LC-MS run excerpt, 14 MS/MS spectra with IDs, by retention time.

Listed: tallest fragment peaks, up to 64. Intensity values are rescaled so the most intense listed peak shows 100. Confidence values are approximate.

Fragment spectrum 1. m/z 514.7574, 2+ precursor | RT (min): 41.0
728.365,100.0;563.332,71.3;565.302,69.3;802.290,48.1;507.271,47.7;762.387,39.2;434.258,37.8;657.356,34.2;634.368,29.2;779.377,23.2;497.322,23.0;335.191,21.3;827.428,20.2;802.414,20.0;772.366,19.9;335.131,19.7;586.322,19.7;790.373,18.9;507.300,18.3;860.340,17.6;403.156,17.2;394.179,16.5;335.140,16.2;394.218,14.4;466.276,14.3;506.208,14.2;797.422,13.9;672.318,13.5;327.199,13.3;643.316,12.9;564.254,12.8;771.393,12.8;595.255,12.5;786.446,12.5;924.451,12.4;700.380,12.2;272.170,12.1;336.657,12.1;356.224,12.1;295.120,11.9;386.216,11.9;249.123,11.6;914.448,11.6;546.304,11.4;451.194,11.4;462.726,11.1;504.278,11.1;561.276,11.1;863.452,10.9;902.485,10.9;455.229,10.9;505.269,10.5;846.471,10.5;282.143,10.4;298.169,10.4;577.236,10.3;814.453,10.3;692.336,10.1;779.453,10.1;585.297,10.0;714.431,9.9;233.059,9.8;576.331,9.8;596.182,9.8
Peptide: NSVYMVTSK
Reliability: 0.99
Could also be: none found
Molecular formula: C44H73N11O15S; Precursor neutral mass: 1027.500 Da
Annotated peaks: 728.365 y6 | 565.302 y5 | 434.258 y4 | 335.191 y3 | 827.428 y7 | 394.179 internal VYM | 595.255 b5 | 914.448 y8 | 577.236 b5-H2O

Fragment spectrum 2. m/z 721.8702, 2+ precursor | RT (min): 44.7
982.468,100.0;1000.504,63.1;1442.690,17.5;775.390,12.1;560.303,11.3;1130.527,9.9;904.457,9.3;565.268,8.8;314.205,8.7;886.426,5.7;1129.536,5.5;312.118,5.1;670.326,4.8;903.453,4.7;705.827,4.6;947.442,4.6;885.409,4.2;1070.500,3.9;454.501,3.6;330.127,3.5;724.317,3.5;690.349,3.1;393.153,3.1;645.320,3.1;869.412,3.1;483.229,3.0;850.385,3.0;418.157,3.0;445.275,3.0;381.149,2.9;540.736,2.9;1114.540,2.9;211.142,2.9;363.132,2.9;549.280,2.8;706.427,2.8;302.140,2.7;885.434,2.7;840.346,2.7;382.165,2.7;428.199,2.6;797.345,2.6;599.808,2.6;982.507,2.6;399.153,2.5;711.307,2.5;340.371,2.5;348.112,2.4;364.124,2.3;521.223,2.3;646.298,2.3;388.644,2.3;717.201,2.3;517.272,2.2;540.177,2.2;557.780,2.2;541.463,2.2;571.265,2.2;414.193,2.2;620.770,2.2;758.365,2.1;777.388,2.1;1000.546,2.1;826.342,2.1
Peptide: TVIFPTNEQTHR
Reliability: 0.90
Could also be: none found
Molecular formula: C63H99N19O20; Precursor neutral mass: 1441.726 Da
Annotated peaks: 982.468 y8 | 565.268 y9^2+ | 314.205 b3 | 1129.536 y9 | 670.326 y5 | 885.409 y7 | 483.229 y8-NH3^2+ | 1114.540 b10-NH3 | 885.434 b8-NH3

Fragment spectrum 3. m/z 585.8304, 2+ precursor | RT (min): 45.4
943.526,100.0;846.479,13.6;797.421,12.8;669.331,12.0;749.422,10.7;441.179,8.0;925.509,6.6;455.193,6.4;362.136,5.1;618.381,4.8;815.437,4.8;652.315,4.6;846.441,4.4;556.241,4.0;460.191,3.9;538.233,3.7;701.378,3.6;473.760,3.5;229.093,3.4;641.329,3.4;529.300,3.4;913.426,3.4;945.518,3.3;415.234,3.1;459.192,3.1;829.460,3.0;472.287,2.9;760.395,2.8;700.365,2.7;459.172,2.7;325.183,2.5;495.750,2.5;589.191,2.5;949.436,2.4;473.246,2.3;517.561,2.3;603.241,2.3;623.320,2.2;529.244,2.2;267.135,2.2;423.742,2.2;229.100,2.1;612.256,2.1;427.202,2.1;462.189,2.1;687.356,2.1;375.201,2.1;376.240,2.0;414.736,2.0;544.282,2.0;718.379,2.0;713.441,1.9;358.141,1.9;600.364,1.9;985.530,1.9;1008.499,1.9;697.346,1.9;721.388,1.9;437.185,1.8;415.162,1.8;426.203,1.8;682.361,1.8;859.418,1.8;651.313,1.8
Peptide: NLPPMETLKK
Reliability: 0.90
Could also be: none found
Molecular formula: C52H91N13O15S; Precursor neutral mass: 1169.646 Da
Annotated peaks: 943.526 y8 | 846.479 y7 | 669.331 internal PPMETL | 749.422 y6 | 925.509 y8-H2O | 455.193 internal PPME | 362.136 internal MET | 618.381 y5 | 556.241 internal PPMET | 459.192 internal PMET | 700.365 internal PMETLK | 325.183 b3 | 423.742 y7^2+ | 229.100 internal PM | 414.736 y7-H2O^2+ | 358.141 internal PME | 600.364 y5-H2O

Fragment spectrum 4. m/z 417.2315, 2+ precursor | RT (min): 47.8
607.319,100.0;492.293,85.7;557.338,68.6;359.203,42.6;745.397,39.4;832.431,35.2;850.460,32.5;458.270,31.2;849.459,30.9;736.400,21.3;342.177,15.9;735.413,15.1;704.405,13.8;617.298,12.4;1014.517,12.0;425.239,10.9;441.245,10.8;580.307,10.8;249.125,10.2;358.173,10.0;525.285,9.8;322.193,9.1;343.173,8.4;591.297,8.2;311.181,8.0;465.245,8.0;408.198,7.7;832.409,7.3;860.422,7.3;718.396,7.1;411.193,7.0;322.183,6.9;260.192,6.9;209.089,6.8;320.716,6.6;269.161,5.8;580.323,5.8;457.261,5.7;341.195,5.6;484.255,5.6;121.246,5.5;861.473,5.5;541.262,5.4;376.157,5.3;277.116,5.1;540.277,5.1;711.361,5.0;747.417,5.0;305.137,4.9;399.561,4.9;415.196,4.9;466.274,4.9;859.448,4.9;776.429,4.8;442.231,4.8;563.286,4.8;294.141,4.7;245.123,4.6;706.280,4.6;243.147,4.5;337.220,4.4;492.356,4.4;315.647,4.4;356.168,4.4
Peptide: EFVVPSR
Reliability: 0.99
Could also be: none found
Molecular formula: C38H60N10O11; Precursor neutral mass: 832.448 Da
Annotated peaks: 557.338 y5 | 359.203 y3 | 458.270 y4 | 342.177 y3-NH3 | 704.405 y6 | 441.245 y4-NH3 | 249.125 a2 | 358.173 b3-H2O | 341.195 y3-H2O | 277.116 b2 | 245.123 y2-NH3

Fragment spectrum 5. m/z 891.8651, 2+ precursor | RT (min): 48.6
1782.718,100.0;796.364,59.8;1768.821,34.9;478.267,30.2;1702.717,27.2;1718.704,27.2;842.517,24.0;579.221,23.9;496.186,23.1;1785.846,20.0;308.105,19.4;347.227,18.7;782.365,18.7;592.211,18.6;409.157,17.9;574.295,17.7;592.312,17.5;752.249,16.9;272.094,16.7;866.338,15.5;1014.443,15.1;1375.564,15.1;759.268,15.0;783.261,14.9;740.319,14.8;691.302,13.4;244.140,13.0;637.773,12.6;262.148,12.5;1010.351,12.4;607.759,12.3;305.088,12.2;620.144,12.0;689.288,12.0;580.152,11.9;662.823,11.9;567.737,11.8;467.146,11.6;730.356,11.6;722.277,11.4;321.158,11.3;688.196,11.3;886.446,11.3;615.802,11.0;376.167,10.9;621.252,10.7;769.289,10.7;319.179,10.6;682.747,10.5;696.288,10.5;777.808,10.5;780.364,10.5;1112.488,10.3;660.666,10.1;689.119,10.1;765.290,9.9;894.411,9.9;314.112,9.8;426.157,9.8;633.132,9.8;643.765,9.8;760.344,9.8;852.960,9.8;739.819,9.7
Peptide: FC[Carbamidomethyl]TSTGDAM[Oxidation]GM[Oxidation]NMISK
Reliability: 0.98
Could also be: none found
Molecular formula: C70H115N19O27S4; Precursor neutral mass: 1781.716 Da
Annotated peaks: 1782.718 parent | 796.364 y7 | 478.267 y4 | 579.221 b5-H2O | 496.186 b4 | 308.105 b2 | 347.227 y3 | 409.157 b3 | 574.295 y5-H2O | 592.312 y5 | 1014.443 y9 | 769.289 b7

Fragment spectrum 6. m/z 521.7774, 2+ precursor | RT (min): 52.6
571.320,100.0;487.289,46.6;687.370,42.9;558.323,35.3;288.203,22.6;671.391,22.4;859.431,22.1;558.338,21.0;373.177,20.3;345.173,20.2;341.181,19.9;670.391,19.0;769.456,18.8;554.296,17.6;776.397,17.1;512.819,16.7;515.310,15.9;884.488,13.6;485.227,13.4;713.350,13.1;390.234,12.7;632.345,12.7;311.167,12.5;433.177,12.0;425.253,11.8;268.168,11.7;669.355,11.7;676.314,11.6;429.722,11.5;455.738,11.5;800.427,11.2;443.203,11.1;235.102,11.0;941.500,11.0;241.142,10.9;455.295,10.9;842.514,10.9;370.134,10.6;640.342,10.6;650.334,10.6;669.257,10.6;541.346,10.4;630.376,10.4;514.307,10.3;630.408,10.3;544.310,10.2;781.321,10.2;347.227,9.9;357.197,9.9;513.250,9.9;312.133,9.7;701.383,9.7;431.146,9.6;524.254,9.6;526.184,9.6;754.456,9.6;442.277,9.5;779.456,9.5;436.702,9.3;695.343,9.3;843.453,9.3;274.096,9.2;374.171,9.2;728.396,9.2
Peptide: TGDVVPADLR
Reliability: 0.99
Could also be: none found
Molecular formula: C44H75N13O16; Precursor neutral mass: 1041.540 Da
Annotated peaks: 571.320 y5 | 288.203 y2 | 373.177 b4 | 670.391 y6 | 769.456 y7 | 554.296 y5-NH3 | 884.488 y8 | 268.168 internal VPA | 941.500 y9 | 640.342 b7

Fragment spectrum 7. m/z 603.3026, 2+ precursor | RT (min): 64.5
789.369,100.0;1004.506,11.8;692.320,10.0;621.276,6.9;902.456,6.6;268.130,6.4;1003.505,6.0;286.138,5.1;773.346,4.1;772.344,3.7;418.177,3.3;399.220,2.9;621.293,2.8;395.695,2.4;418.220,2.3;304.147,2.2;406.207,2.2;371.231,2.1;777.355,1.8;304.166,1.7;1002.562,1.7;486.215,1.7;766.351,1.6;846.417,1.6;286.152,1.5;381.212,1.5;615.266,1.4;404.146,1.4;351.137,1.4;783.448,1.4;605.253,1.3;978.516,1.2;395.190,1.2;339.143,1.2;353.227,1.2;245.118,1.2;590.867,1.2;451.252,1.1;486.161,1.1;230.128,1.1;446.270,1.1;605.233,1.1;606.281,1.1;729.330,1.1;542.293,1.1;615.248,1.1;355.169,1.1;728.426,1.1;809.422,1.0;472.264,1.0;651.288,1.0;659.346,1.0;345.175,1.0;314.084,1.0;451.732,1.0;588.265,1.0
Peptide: TTTIPAWMER
Reliability: 0.99
Could also be: none found
Molecular formula: C53H84N14O16S; Precursor neutral mass: 1204.591 Da
Annotated peaks: 789.369 y6 | 692.320 y5 | 621.276 y4 | 902.456 b8 | 1003.505 y8 | 286.138 b3-H2O | 772.344 y6-NH3 | 418.177 y3-NH3 | 399.220 b4-H2O | 304.147 b3 | 304.166 y2 | 486.215 internal PAWM | 286.152 y2-H2O | 395.190 y6^2+ | 451.732 y7^2+

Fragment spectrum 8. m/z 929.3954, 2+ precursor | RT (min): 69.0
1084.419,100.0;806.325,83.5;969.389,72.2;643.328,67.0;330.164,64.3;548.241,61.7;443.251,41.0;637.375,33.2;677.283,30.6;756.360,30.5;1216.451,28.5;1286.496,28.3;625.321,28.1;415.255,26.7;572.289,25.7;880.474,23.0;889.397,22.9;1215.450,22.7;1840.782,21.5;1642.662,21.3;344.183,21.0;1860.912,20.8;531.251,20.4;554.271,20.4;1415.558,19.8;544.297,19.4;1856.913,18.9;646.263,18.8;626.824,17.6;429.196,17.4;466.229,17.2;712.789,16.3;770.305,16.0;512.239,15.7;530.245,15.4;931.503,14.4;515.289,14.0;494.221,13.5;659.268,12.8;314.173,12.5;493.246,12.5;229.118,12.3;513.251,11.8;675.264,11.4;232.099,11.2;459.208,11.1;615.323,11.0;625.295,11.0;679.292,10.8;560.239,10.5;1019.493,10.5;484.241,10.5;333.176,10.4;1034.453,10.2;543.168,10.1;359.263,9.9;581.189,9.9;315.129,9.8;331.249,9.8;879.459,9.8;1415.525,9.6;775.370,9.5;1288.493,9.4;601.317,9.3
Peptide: TIDLEAMDYEESGNDR
Reliability: 0.99
Could also be: none found
Molecular formula: C75H116N20O33S; Precursor neutral mass: 1856.776 Da
Annotated peaks: 1084.419 y9 | 806.325 y7 | 969.389 y8 | 643.328 b6 | 330.164 b3 | 548.241 y5 | 443.251 b4 | 677.283 y6 | 756.360 b7-H2O | 1216.451 y10 isotope | 1286.496 y11 | 625.321 b6-H2O | 415.255 a4 | 572.289 b5 | 889.397 b8 | 1215.450 y10 | 544.297 a5 | 429.196 internal DLEA | 659.268 y6-H2O | 314.173 internal LEA | 229.118 internal ID | 1034.453 b9-H2O | 1415.525 y12

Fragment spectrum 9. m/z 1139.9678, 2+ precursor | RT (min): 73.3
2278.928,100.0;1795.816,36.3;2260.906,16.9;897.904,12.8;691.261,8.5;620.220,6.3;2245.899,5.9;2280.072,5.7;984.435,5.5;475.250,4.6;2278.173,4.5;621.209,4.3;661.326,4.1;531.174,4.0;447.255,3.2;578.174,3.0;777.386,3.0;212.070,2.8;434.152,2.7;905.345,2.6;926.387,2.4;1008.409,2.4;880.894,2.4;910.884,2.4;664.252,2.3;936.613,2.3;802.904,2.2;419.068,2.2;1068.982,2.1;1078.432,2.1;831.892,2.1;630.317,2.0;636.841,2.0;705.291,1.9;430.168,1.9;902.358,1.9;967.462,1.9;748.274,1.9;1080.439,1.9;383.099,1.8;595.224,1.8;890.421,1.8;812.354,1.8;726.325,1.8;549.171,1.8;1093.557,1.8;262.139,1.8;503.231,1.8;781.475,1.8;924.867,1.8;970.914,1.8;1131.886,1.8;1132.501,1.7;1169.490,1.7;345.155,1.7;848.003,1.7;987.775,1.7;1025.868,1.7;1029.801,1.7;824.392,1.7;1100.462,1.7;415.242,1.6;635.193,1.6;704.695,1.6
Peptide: LC[Carbamidomethyl]C[Carbamidomethyl]DAAGTNFANC[Carbamidomethyl]YWNVDK
Reliability: 0.90
Could also be: none found
Molecular formula: C96H139N27O32S3; Precursor neutral mass: 2277.921 Da
Annotated peaks: 2278.928 parent | 691.261 b6 | 620.220 b5 | 984.435 y7 | 475.250 y4 | 661.326 y5 | 531.174 b4-H2O | 434.152 b3 | 748.274 b7 | 1080.439 y8-H2O | 549.171 b4 | 262.139 y2 | 1169.490 y9 | 824.392 y6

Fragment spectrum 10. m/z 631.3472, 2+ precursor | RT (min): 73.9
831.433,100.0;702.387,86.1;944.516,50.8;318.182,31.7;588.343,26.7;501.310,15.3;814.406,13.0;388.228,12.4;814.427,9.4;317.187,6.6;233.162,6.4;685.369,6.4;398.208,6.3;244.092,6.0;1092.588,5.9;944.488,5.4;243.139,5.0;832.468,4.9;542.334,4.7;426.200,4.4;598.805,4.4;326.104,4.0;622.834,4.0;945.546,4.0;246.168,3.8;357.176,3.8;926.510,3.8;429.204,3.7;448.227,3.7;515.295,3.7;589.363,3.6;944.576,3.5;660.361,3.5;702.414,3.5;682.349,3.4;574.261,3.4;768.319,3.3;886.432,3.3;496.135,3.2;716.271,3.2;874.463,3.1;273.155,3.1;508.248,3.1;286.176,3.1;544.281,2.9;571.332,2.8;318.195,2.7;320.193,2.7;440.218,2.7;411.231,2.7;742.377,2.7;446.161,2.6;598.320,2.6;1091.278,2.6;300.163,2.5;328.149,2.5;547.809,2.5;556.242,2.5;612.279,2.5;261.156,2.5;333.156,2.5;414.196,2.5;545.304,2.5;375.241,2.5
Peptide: GLFLENSLAAAR
Reliability: 0.99
Could also be: none found
Molecular formula: C56H92N16O17; Precursor neutral mass: 1260.680 Da
Annotated peaks: 831.433 y8 | 702.387 y7 | 944.516 y9 | 318.182 b3 | 588.343 y6 | 501.310 y5 | 814.406 y8-NH3 | 388.228 y4 | 317.187 y3 | 685.369 y7-NH3 | 244.092 internal EN | 622.834 parent-NH3^2+ | 357.176 internal LEN | 926.510 y9-H2O | 874.463 b8 | 300.163 y3-NH3

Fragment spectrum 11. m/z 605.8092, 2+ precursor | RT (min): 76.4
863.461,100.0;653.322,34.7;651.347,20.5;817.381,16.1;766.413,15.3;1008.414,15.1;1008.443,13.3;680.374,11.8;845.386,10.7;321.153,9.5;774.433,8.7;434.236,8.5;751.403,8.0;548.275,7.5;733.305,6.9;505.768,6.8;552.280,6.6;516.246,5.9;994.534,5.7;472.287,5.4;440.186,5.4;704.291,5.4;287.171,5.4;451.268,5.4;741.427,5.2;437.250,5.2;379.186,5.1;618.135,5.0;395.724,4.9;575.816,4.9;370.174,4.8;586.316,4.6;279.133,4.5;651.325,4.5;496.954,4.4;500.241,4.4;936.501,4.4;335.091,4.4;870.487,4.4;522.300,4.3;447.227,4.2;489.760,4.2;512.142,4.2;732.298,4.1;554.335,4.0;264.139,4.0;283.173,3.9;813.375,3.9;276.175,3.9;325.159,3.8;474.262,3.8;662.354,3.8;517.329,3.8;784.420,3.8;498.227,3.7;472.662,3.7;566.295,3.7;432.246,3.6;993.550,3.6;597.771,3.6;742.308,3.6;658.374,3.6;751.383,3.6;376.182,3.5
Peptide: EAFPISDYIR
Reliability: 0.99
Could also be: none found
Molecular formula: C56H83N13O17; Precursor neutral mass: 1209.604 Da
Annotated peaks: 863.461 y7 | 653.322 y5 | 766.413 y6 | 434.236 y3-NH3 | 548.275 y4-H2O | 505.768 y8^2+ | 451.268 y3 | 566.295 y4

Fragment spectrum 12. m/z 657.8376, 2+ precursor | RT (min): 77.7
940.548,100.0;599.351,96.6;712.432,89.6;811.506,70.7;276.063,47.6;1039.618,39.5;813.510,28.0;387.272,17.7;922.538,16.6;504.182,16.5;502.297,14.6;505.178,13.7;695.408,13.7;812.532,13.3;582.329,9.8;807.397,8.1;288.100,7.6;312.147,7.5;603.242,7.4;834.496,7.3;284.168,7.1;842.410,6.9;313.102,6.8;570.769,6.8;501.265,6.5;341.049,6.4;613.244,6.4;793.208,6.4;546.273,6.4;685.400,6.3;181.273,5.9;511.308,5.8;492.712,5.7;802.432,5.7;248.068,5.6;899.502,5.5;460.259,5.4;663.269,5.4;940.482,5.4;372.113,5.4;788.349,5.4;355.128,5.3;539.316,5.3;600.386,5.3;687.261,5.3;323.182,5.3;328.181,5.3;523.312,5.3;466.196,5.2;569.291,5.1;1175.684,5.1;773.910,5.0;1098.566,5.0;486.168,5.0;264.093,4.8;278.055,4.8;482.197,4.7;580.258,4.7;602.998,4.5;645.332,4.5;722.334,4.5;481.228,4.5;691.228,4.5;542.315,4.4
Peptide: DC[Carbamidomethyl]VEVIPDVIR
Reliability: 0.99
Could also be: none found
Molecular formula: C56H95N15O19S; Precursor neutral mass: 1313.661 Da
Annotated peaks: 940.548 y8 | 599.351 y5 | 712.432 y6 | 811.506 y7 | 276.063 b2 | 1039.618 y9 | 387.272 y3 | 922.538 y8-H2O | 504.182 b4 | 502.297 y4 | 695.408 y6-NH3 | 582.329 y5-NH3 | 603.242 b5 | 511.308 y9-H2O^2+ | 248.068 a2 | 486.168 b4-H2O

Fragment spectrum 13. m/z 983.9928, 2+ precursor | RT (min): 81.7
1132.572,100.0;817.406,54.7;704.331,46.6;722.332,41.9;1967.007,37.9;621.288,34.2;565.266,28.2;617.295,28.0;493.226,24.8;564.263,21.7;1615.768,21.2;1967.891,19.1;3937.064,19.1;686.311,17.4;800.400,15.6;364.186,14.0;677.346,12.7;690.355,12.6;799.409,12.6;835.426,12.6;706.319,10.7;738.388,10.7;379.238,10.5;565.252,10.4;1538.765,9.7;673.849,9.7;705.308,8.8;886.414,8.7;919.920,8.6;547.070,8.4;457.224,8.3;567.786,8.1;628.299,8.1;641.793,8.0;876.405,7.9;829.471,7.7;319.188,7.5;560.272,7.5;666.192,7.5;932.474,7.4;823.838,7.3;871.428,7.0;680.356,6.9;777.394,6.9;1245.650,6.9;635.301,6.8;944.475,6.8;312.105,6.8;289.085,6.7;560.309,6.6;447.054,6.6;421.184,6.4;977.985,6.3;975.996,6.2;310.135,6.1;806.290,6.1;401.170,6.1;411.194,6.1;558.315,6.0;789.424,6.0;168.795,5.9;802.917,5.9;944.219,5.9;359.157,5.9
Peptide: SLYEQTIPNLMINSDTK
Reliability: 0.99
Could also be: none found
Molecular formula: C85H139N21O30S; Precursor neutral mass: 1965.971 Da
Annotated peaks: 1132.572 y10 | 817.406 b7-H2O | 704.331 b6-H2O | 722.332 b6 | 621.288 b5 | 493.226 b4 | 564.263 y5 | 364.186 b3 | 677.346 y6 | 835.426 b7 | 673.849 y12^2+ | 705.308 b6-NH3 | 932.474 b8 | 1245.650 y11 | 359.157 internal EQT

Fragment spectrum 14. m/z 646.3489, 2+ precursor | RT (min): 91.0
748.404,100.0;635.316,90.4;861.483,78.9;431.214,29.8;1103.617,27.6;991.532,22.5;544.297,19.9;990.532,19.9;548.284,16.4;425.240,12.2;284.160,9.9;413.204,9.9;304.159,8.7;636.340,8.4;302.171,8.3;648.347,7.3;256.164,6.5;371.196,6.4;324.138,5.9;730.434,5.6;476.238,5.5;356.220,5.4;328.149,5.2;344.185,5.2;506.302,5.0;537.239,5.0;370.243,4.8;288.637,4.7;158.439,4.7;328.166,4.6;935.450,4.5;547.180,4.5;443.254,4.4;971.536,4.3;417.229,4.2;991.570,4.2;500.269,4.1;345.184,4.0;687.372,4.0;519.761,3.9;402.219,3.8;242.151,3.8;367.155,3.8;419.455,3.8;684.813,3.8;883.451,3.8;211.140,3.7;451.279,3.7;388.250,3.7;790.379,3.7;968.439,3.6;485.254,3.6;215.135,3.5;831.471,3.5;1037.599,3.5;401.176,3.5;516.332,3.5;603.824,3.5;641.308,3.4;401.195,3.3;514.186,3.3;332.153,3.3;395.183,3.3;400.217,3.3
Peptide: STLELLSMIER
Reliability: 0.99
Could also be: none found
Molecular formula: C55H98N14O19S; Precursor neutral mass: 1290.683 Da
Annotated peaks: 748.404 y6 | 635.316 y5 | 861.483 y7 | 431.214 b4 | 1103.617 y9 | 991.532 y8 isotope | 544.297 b5 | 990.532 y8 | 548.284 y4 | 284.160 b3-H2O | 413.204 b4-H2O | 304.159 y2 | 302.171 b3 | 356.220 internal LEL | 400.217 y3-NH3

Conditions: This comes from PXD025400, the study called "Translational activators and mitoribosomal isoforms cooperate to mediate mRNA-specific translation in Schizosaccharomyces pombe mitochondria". Organism of origin: Schizosaccharomyces pombe 927. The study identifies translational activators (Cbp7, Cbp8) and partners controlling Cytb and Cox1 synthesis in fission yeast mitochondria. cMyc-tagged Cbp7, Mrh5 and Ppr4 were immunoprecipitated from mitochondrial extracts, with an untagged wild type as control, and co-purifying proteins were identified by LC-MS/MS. Enzyme: trypsin. The peptides were measured on timsTOF Pro.